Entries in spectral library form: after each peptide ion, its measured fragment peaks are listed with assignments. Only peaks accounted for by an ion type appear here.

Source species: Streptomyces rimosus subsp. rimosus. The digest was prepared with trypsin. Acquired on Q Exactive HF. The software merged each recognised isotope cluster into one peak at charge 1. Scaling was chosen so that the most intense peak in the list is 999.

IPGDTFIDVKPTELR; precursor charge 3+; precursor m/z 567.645
120.081 156 F immonium
175.119 185 y1
183.150 183 a2
211.144 114 b2
270.109 137 int PGD
288.204 140 y2
371.157 44 int PGDT
518.227 102 int PGDTF
615.347 999 y5
631.308 71 b6
743.442 206 y6
745.898 127 y13^2+
842.513 118 y7
957.539 223 y8
1070.628 110 y9
1217.693 96 y10
1318.739 52 y11
1433.770 49 y12
1587.843 318 y14
Probability: 99%